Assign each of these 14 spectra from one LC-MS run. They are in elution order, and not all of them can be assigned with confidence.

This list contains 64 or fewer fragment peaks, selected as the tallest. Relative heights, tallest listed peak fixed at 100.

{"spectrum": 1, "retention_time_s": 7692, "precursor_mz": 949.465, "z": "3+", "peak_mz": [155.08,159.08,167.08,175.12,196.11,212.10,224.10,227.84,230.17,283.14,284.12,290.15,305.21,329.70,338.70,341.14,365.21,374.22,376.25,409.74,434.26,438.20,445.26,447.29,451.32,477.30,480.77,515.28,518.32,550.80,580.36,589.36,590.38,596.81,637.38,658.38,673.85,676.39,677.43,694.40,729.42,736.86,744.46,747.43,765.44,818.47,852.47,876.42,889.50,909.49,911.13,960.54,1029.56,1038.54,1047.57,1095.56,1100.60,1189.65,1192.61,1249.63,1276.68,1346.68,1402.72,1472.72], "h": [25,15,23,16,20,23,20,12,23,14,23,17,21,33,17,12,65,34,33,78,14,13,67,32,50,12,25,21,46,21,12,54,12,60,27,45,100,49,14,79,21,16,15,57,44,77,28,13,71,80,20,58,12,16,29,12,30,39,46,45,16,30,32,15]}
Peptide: [TMTpro]-AAAASAAAASAASGS[Phospho]PGPGEGSAGGEK[TMTpro] 0.95
Modifications: a TMTpro tag on the N-terminus, phosphorylation on S15 and a TMTpro tag on K27
Source protein: Transcription intermediary factor 1-beta (TRIM28, Q13263)
Matched peaks: 673.85 [y12++], 909.49 [y7], 694.40 [y4], 818.47 [b7], 889.50 [b8], 596.81 [y10++], 960.54 [b9], 747.43 [b6], 589.36 [b4], 451.32 [y1], 676.39 [b5], 1192.61 [y10], 518.32 [b3], 1249.63 [y11], 658.38 [b5-H2O], 765.44 [y5], 1189.65 [b12], 374.22 [y5-H2O++], 376.25 [b1], 447.29 [b2], 1402.72 [b15-H3PO4], 1346.68 [y12], 1100.60 [b11-H2O], 1047.57 [b10], 852.47 [y6], 637.38 [y3], 155.08 [internal PG], 284.12 [internal PGE], 212.10 [internal GPG], 729.42 [b6-H2O], 305.21 [cleaved tag], 338.70 [y4-H2O++], 1038.54 [y8], 1276.68 [b13], 736.86 [y14-H3PO4++], 1472.72 [y14-H3PO4], 159.08 [internal AS], 438.20 [internal PGPGE], 341.14 [internal GPGE], 580.36 [y2], 1095.56 [y9], 1029.56 [b10-H2O]

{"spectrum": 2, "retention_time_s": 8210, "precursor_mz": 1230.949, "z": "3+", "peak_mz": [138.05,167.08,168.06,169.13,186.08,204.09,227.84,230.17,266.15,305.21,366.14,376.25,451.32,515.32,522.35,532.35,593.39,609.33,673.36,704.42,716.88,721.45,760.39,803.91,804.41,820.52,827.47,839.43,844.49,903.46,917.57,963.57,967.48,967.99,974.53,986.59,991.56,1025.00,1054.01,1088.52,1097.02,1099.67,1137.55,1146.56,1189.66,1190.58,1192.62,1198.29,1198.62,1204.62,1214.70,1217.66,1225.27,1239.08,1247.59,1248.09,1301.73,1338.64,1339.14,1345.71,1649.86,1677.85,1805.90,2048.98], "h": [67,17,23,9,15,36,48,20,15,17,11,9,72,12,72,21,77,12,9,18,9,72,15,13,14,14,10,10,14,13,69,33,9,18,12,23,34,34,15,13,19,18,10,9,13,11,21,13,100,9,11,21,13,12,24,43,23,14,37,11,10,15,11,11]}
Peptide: [TMTpro]-ARPSQFPEQSSSAQQN[Deamidated]GSVSDIS[Phospho]PVQAAK[TMTpro] 0.90
Modifications: a TMTpro tag on the N-terminus, deamidation on N16, phosphorylation on S23 and a TMTpro tag on K29
Source protein: Kinesin-like protein KIF2A (KIF2A, O00139)
Matched peaks: 593.39 [y3], 451.32 [y1], 522.35 [y2], 721.45 [y4], 917.57 [y6], 1248.09 [b21++ 13C], 1339.14 [b23-H3PO4++ 13C], 991.56 [b6], 1025.00 [b16++], 963.57 [a6], 1247.59 [b21++], 986.59 [y7-H3PO4], 1301.73 [y10-H3PO4], 532.35 [b2], 1217.66 [b8], 1097.02 [b18++], 967.99 [b15++ 13C], 704.42 [y4-NH3], 1099.67 [y8-H3PO4], 305.21 [cleaved tag], 1677.85 [b13], 760.39 [b11++], 844.49 [b5], 1338.64 [b23-H3PO4++], 820.52 [y5], 804.41 [b12++ 13C], 903.46 [b14++], 1225.27 [parent-NH3+++], 1088.52 [b18-NH3++], 1189.66 [a8], 803.91 [b12++], 1198.29 [parent-H3PO4+++], 1239.08 [b21-NH3++], 515.32 [b2-NH3], 974.53 [b6-NH3], 609.33 [b8++], 1214.70 [y9-H3PO4], 1805.90 [b14], 1345.71 [b9], 2048.98 [b16], 827.47 [b5-NH3], 1649.86 [a13], 1137.55 [b19-H2O++], 839.43 [b13++], 673.36 [b9++], 1146.56 [b19++], 376.25 [b1], 716.88 [b10++], 967.48 [b15++]

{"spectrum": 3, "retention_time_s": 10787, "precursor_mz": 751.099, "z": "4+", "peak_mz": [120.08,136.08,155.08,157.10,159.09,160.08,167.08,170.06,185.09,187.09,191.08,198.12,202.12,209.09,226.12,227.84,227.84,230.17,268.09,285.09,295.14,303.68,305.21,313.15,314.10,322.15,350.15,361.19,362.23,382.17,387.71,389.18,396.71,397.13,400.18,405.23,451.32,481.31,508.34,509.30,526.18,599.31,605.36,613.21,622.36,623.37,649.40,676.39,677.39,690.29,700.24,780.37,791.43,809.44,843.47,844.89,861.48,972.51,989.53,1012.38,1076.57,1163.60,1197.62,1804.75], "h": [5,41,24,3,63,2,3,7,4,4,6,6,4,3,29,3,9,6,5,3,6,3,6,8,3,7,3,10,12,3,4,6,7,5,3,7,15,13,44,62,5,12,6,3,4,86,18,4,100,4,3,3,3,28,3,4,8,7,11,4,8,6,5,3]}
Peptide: [TMTpro]-GFPAPSQSST[Phospho]SDEEPGAYWN[Deamidated]GK[TMTpro] 0.90
Modifications: a TMTpro tag on the N-terminus, phosphorylation on T10, deamidation on N20 and a TMTpro tag on K22
Source protein: Cingulin (CGN, Q9P2M7)
Matched peaks: 677.39 [b4], 623.37 [y3], 159.09 [imm(W)], 509.30 [b2], 508.34 [y2], 136.08 [imm(Y)], 226.12 [internal PGA], 809.44 [y4], 155.08 [internal PG], 649.40 [a4], 451.32 [y1], 481.31 [a2], 362.23 [b1], 599.31 [y8++], 989.53 [b7], 313.15 [internal PSQ], 1076.57 [b8], 861.48 [b6], 972.51 [y5], 396.71 [y4-NH3++], 405.23 [y4++], 322.15 [internal YW-CO], 305.21 [cleaved tag], 295.14 [internal PSQ-H2O], 605.36 [y3-H2O], 1163.60 [b9], 389.18 [internal PGAY], 120.08 [imm(F)], 1197.62 [y8], 185.09 [internal PS], 690.29 [internal PGAYWN[Deamidated]], 350.15 [internal YW], 400.18 [internal PSQS], 791.43 [y4-H2O], 157.10 [internal PS-CO], 1804.75 [b14], 167.08 [internal PS-H2O], 843.47 [b6-H2O]

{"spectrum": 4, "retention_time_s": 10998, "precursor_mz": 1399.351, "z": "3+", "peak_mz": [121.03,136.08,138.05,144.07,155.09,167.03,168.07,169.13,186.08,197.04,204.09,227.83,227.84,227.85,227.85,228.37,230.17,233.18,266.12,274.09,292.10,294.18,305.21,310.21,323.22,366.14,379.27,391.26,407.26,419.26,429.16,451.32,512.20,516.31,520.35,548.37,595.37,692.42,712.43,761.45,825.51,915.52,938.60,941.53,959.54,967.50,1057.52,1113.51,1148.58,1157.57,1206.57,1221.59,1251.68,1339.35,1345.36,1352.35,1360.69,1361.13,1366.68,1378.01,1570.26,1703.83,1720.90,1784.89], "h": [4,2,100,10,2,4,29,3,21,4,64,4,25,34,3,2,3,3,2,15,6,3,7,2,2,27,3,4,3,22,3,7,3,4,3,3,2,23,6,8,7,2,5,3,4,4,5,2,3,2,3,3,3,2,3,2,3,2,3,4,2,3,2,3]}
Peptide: [TMTpro]-NPPVLIM[Oxidation]NDSEGPVPSEDFSGAVLSHQPTS[Phospho]PGSK[TMTpro] selected as M+1 0.55; [TMTpro]-NPPVLIM[Oxidation]N[Deamidated]DSEGPVPSEDFSGAVLSHQPT[Phospho]SPGSK[TMTpro] 0.35
Source protein: Sal-like protein 4 (SALL4, Q9UJQ4)
Matched peaks under the best match: 692.42 [y4], 419.26 [b1], 761.45 [y5-H3PO4], 825.51 [b5], 451.32 [y1], 305.21 [cleaved tag], 712.43 [b4], 1057.52 [y7], 938.60 [b6], 391.26 [a1], 959.54 [y7-H3PO4], 516.31 [b2], 1206.57 [y20++], 595.37 [y3], 1157.57 [y20-H3PO4++]

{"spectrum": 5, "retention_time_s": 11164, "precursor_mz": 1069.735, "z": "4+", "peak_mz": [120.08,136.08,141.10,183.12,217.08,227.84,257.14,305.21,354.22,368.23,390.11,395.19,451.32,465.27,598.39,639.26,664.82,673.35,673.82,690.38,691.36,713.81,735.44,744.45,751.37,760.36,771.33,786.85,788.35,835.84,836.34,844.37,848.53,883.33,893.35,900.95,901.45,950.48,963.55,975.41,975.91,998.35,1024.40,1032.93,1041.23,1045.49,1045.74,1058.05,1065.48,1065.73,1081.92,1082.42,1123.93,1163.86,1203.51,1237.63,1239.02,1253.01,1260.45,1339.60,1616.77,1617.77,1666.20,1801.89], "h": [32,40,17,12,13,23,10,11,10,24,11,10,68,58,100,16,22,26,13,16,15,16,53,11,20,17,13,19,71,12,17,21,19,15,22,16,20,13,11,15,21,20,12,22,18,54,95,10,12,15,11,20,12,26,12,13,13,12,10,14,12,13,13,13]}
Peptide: [TMTpro]-MQES[Phospho]PK[TMTpro]LPQQS[Phospho]YN[Deamidated]FDPDTC[Carbamidomethyl]DESVDPFK[TMTpro] 0.25; [TMTpro]-MQES[Phospho]PK[TMTpro]LPQQ[Deamidated]S[Phospho]YNFDPDTC[Carbamidomethyl]DESVDPFK[TMTpro] 0.05; [TMTpro]-MQ[Deamidated]ES[Phospho]PK[TMTpro]LPQQS[Phospho]YNFDPDTC[Carbamidomethyl]DESVDPFK[TMTpro] 0.05; [TMTpro]-MQES[Phospho]PK[TMTpro]LPQ[Deamidated]QS[Phospho]YNFDPDTC[Carbamidomethyl]DESVDPFK[TMTpro] 0.05
Matched peaks under the best match: 598.39 [y2], 451.32 [y1], 136.08 [imm(Y)], 120.08 [imm(F)], 751.37 [y10++], 1065.73 [parent-NH3++++ 13C], 1617.77 [y11 13C], 1065.48 [parent-NH3++++], 1616.77 [y11], 305.21 [cleaved tag]

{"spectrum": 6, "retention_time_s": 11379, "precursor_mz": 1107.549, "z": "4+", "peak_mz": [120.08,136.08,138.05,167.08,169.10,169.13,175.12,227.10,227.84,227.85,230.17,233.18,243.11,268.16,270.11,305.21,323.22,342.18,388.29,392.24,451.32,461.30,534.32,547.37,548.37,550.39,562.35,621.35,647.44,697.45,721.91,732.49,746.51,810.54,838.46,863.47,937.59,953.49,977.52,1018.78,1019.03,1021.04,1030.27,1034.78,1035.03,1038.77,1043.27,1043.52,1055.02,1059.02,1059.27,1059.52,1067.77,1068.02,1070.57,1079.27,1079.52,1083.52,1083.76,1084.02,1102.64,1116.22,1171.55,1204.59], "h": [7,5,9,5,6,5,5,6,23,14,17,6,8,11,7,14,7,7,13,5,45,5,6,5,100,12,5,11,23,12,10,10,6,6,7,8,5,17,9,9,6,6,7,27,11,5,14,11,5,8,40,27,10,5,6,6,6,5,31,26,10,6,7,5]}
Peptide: [TMTpro]-GLSFEN[Deamidated]GK[TMTpro]GPELDS[Phospho]VM[Oxidation]NSENDELNGVNQVVPK[TMTpro] selected as M+1 0.90
Modifications: a TMTpro tag on the N-terminus, deamidation on N6, a TMTpro tag on K8, phosphorylation on S14, oxidation on M16 and a TMTpro tag on K32
Source protein: Histone-lysine N-methyltransferase, H3 lysine-36 specific (NSD1, Q96L73)
Matched peaks: 548.37 [y2], 451.32 [y1], 647.44 [y3], 953.49 [b6], 305.21 [cleaved tag], 721.91 [b8++], 977.52 [b13++], 863.47 [b11++], 120.08 [imm(F)], 838.46 [b5], 342.18 [internal VNQ], 746.51 [y4], 562.35 [b3]

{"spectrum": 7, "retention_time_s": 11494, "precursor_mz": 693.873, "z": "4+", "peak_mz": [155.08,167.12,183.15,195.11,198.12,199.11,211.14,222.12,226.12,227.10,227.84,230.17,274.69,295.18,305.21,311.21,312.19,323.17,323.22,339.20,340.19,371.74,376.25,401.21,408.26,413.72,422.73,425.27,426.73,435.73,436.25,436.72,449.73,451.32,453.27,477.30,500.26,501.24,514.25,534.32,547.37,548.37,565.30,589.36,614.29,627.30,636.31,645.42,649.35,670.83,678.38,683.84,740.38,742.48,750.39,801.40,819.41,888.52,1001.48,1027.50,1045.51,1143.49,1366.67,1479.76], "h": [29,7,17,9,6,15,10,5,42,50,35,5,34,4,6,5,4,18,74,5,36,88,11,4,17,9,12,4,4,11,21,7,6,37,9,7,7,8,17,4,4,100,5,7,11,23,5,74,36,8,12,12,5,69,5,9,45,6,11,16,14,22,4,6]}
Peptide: [TMTpro]-ATGDTS[Phospho]PEPELLPGAPLPPPK[TMTpro] 0.98
Modifications: a TMTpro tag on the N-terminus, phosphorylation on S6 and a TMTpro tag on K21
Source protein: Eukaryotic translation initiation factor 3 subunit G (EIF3G, O75821)
Matched peaks: 548.37 [y2], 371.74 [y4++], 645.42 [y3], 323.22 [y3++], 742.48 [y4], 227.10 [internal PE], 819.41 [b6-H3PO4], 226.12 [internal PGA], 451.32 [y1], 340.19 [internal PEL], 649.35 [b4], 274.69 [y2++], 155.08 [internal PG], 1143.49 [b8], 436.25 [internal PGAPL], 323.17 [internal PGAP], 183.15 [internal LP-CO], 199.11 [internal PE-CO], 1045.51 [b8-H3PO4], 376.25 [b1], 211.14 [internal LP], 453.27 [internal PELL], 195.11 [internal PP], 589.36 [y9++], 477.30 [b2], 167.12 [internal PP-CO], 305.21 [cleaved tag], 750.39 [b5], 339.20 [internal LPGA], 534.32 [b3]

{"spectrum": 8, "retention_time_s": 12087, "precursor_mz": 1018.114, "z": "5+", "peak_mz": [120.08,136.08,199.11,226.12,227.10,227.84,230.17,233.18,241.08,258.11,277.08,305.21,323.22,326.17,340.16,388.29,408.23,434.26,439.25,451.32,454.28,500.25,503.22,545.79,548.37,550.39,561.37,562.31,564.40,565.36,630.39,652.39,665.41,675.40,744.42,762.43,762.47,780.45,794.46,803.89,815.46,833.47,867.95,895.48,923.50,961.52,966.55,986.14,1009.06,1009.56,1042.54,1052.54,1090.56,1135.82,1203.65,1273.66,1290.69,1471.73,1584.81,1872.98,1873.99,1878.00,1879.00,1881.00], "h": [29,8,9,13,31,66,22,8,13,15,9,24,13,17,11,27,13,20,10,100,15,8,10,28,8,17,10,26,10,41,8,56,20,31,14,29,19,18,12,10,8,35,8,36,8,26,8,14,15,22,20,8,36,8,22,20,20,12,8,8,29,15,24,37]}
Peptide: [TMTpro]-EQLSAQELM[Oxidation]ESGLQIQK[TMTpro]S[Phospho]PEPEVLSTQEDLFDQSNK[TMTpro] selected as M+2 0.50; [TMTpro]-EQLSAQELM[Oxidation]ES[Phospho]GLQIQK[TMTpro]SPEPEVLSTQEDLFDQSNK[TMTpro] selected as M+2 0.15; [TMTpro]-EQLSAQELM[Oxidation]ESGLQIQK[TMTpro]SPEPEVLS[Phospho]TQEDLFDQSNK[TMTpro] selected as M+2 0.10; [TMTpro]-EQLSAQELM[Oxidation]ESGLQIQK[TMTpro]SPEPEVLST[Phospho]QEDLFDQSNK[TMTpro] selected as M+2 0.05
Too few site-determining ions to place the modification firmly.
Matched peaks under the best match: 451.32 [y1], 652.39 [y3], 565.36 [y2], 895.48 [y5], 1090.56 [b7], 833.47 [b5], 227.10 [internal PE], 675.40 [b3], 120.08 [imm(F)], 762.43 [b4], 562.31 [b2], 961.52 [b6], 305.21 [cleaved tag], 1203.65 [b8], 1042.54 [y6], 434.26 [b1], 780.45 [y4], 326.17 [internal PEV], 258.11 [internal QE], 744.42 [b4-H2O], 439.25 [internal PEVL], 561.37 [internal QK[TMTpro]], 277.08 [internal M[Oxidation]E], 199.11 [internal PE-CO], 815.46 [b5-H2O]

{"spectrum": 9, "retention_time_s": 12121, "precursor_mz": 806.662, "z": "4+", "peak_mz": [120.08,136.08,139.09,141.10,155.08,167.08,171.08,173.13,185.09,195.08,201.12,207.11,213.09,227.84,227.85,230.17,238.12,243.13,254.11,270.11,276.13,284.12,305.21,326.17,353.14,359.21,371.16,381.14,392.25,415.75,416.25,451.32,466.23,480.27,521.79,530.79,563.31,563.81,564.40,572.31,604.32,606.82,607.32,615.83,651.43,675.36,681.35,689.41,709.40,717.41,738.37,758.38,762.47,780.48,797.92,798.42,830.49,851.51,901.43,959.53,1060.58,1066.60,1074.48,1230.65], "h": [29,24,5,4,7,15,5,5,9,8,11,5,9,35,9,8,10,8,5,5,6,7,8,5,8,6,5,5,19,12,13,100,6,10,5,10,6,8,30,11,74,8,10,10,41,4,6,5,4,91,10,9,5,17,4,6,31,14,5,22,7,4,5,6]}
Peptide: [TMTpro]-SPDILETTSFQALS[Phospho]PAN[Deamidated]SQAESIK[TMTpro] 0.75
Matched peaks: 451.32 [y1], 717.41 [b4], 604.32 [b3], 651.43 [y3], 830.49 [b5], 564.40 [y2], 120.08 [imm(F)], 959.53 [b6], 392.25 [b1], 780.48 [y4], 851.51 [y5], 201.12 [internal SI], 185.09 [internal PD-CO], 213.09 [internal PD], 305.21 [cleaved tag], 243.13 [internal LE], 1060.58 [b7], 284.12 [internal PAN[Deamidated]], 1230.65 [b9-H2O], 276.13 [internal FQ], 762.47 [y4-H2O], 326.17 [internal PDI], 689.41 [a4], 173.13 [internal SI-CO], 371.16 [internal PAN[Deamidated]S], 675.36 [y10++], 1066.60 [y7]

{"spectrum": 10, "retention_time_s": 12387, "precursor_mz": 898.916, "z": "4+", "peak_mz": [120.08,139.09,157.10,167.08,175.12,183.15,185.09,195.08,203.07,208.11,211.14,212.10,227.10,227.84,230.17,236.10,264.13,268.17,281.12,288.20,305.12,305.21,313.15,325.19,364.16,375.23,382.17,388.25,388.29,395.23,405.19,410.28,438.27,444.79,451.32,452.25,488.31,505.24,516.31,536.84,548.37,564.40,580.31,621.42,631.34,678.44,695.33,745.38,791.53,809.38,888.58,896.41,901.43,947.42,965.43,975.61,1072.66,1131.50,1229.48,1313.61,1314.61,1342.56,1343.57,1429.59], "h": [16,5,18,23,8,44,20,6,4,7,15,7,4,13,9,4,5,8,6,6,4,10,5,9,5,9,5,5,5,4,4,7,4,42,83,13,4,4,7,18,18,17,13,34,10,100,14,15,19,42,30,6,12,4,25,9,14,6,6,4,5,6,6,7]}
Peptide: [TMTpro]-M[Oxidation]QN[Deamidated]NS[Phospho]S[Phospho]PSISPNTSFTSDGSPSPLGGIK[TMTpro] 0.80; [TMTpro]-M[Oxidation]QNN[Deamidated]S[Phospho]S[Phospho]PSISPNTSFTSDGSPSPLGGIK[TMTpro] 0.05
Source protein: 5'-3' exoribonuclease 2 (XRN2, Q9H0D6)
Matched peaks under the best match: 678.44 [y4], 451.32 [y1], 183.15 [internal PL-CO], 809.38 [b4], 444.79 [y6++], 621.42 [y3], 888.58 [y6], 167.08 [internal PS-H2O], 185.09 [internal PS], 791.53 [y5], 157.10 [internal PS-CO], 536.84 [y8++], 564.40 [y2], 120.08 [imm(F)], 745.38 [b4-CH4SO], 211.14 [internal PL], 695.33 [b3], 1072.66 [y8], 452.25 [b1], 580.31 [b2], 305.21 [cleaved tag], 631.34 [b3-CH4SO], 975.61 [y7], 325.19 [internal PLGG], 268.17 [internal PLG], 212.10 [internal PN], 516.31 [b2-CH4SO], 1429.59 [b10-H3PO4], 1343.57 [b9-H3PO4 13C], 1342.56 [b9-H3PO4], 1229.48 [b8-H3PO4], 313.15 [internal PNT], 488.31 [y7++], 203.07 [internal SD], 395.23 [internal PSPL], 438.27 [internal PLGGI]

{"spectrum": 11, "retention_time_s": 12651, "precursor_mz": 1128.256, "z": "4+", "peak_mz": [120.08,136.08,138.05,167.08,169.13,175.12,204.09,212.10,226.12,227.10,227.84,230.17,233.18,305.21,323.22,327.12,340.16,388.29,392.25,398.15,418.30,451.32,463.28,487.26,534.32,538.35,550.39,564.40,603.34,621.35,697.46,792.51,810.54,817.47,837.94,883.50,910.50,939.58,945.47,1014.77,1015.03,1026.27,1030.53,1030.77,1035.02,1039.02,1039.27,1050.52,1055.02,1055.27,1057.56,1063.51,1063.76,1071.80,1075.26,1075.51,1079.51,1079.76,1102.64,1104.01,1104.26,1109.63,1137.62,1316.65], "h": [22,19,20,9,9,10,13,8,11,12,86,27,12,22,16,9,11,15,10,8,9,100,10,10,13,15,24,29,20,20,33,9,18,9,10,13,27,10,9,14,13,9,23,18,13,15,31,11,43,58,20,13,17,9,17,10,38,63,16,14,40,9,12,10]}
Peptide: [TMTpro]-SAASPVVS[Phospho]S[Phospho]M[Oxidation]PERAS[Phospho]ES[Phospho]SSEEK[TMTpro]DDYEIFVK[TMTpro] 0.10; [TMTpro]-SAASPVVS[Phospho]S[Phospho]M[Oxidation]PERASES[Phospho]S[Phospho]SEEK[TMTpro]DDYEIFVK[TMTpro] 0.10; [TMTpro]-SAASPVVS[Phospho]S[Phospho]M[Oxidation]PERAS[Phospho]ESS[Phospho]SEEK[TMTpro]DDYEIFVK[TMTpro] 0.05; [TMTpro]-SAASPVVS[Phospho]S[Phospho]M[Oxidation]PERASESS[Phospho]S[Phospho]EEK[TMTpro]DDYEIFVK[TMTpro] 0.05
Too few site-determining ions to place the modification firmly.
Matched peaks under the best match: 451.32 [y1], 697.46 [y3], 550.39 [y2], 120.08 [imm(F)], 305.21 [cleaved tag], 603.34 [b4-H2O], 621.35 [b4], 136.08 [imm(Y)], 810.54 [y4], 1102.64 [y6], 534.32 [b3], 939.58 [y5], 392.25 [b1], 463.28 [b2], 817.47 [b6]

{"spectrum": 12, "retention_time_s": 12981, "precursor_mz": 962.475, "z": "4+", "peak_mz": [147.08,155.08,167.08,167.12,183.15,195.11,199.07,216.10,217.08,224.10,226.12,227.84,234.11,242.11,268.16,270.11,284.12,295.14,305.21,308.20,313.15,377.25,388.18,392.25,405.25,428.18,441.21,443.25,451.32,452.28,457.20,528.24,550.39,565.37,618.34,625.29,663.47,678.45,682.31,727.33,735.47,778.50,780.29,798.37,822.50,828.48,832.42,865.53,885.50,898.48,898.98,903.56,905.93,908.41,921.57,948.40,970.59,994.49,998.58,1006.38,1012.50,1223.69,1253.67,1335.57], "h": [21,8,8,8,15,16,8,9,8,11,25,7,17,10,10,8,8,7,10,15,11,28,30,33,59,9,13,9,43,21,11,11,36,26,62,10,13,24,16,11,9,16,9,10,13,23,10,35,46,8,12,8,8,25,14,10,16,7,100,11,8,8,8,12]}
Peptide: [TMTpro]-SPEPLGLPQSQSAQALTPPPIPN[Deamidated]GSAPEGPAS[Phospho]PGSQ 0.90
Modifications: a TMTpro tag on the N-terminus, deamidation on N23 and phosphorylation on S32
Source protein: Serine/threonine-protein phosphatase 6 regulatory subunit 1 (PPP6R1, Q9UPN7)
Matched peaks: 998.58 [b7], 618.34 [b3], 405.25 [internal PPPI], 885.50 [b6], 392.25 [b1], 388.18 [y4], 226.12 [internal PQ], 908.41 [y10-H3PO4], 828.48 [b5], 147.08 [y1], 234.11 [y2], 970.59 [a7], 195.11 [internal PP], 682.31 [y8-H3PO4], 308.20 [internal PPI], 441.21 [internal PQSQ], 1335.57 [y15-H3PO4], 1006.38 [y10], 457.20 [y5-H3PO4], 224.10 [internal PGS-H2O], 528.24 [y6-H3PO4], 313.15 [internal PQS], 242.11 [internal PGS], 625.29 [y7-H3PO4], 305.21 [cleaved tag], 268.16 [internal PLG], 780.29 [y8], 216.10 [y2-H2O], 428.18 [internal PN[Deamidated]GSA], 1223.69 [b9], 217.08 [y2-NH3], 284.12 [internal PEG], 155.08 [internal GP], 270.11 [internal PN[Deamidated]G], 167.12 [internal PP-CO], 295.14 [internal PQS-H2O]

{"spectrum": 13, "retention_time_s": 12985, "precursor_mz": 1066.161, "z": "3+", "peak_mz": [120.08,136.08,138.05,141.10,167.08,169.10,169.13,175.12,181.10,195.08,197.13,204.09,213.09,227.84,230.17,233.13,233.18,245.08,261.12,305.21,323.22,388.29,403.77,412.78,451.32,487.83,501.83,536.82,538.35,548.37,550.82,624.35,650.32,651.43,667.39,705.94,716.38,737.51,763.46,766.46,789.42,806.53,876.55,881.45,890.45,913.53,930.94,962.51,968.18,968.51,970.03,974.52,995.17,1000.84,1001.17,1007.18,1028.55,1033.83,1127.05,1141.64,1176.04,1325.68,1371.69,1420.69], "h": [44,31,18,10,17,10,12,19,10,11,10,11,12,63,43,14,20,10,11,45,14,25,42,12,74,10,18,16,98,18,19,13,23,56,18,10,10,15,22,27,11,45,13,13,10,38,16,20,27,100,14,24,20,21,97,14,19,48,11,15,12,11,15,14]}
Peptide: [TMTpro]-K[TMTpro]S[Phospho]PVFS[Phospho]DEDS[Phospho]DLDFDISK[TMTpro] 0.99
Modifications: a TMTpro tag on the N-terminus, a TMTpro tag on K1, phosphorylation on S2, phosphorylation on S6, phosphorylation on S10 and a TMTpro tag on K18
Source protein: U3 small nucleolar ribonucleoprotein protein MPP10 (MPHOSPH10, O00566)
Matched peaks: 538.35 [y2], 451.32 [y1], 651.43 [y3], 305.21 [cleaved tag], 806.53 [b2-H3PO4], 120.08 [imm(F)], 403.77 [b2-H3PO4++], 913.53 [y5], 766.46 [y4], 1028.55 [y6], 550.82 [b4++], 501.83 [b4-H3PO4++], 1141.64 [y7], 737.51 [b1], 624.35 [b5++], 1325.68 [y9-H3PO4], 716.38 [b7-H3PO4++]

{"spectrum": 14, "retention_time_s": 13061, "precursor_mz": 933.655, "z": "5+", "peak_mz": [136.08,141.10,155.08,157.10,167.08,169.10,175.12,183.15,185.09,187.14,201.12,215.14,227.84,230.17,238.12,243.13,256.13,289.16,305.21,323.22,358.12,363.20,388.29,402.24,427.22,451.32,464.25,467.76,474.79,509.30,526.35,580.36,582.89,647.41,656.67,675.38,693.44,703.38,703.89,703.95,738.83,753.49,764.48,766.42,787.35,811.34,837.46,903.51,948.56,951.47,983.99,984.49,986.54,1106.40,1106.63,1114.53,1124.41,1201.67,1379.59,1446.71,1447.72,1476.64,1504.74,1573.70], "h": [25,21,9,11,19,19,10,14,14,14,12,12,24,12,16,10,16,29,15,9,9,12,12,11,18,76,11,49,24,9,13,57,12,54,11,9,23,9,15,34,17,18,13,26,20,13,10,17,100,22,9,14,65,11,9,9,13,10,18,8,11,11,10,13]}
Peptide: [TMTpro]-RPAVLPLLELVGESGNNTSTDGSLPST[Phospho]PPPAEEEEDELYR selected as M+1 0.15; [TMTpro]-RPAVLPLLELVGESGN[Deamidated]NTSTDGSLPS[Phospho]TPPPAEEEEDELYR 0.05; [TMTpro]-RPAVLPLLELVGESGNN[Deamidated]TSTDGSLPS[Phospho]TPPPAEEEEDELYR 0.05; [TMTpro]-RPAVLPLLELVGESGNNTSTDGSLPS[Phospho]TPPPAEEEEDELYR selected as M+1 0.05
Matched peaks under the best match: 647.41 [b9++], 703.95 [b10++], 136.08 [imm(Y)], 787.35 [y13++], 1379.59 [y11], 753.49 [b11++], 738.83 [y12++], 305.21 [cleaved tag], 526.35 [b7++], 1573.70 [y13], 582.89 [b8++], 1476.64 [y12], 175.12 [y1]

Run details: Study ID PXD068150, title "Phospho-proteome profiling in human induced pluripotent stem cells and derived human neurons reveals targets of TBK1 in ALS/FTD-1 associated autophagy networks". The sample was prepared from Homo sapiens. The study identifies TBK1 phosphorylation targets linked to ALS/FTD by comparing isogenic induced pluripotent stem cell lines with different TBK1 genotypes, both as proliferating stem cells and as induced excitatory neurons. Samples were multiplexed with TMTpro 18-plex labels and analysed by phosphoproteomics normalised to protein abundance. The sample: method: TMTpro 18-plex, Orbitrap HCD MS2. Proteolysis: trypsin. MS/MS fragmentation: HCD.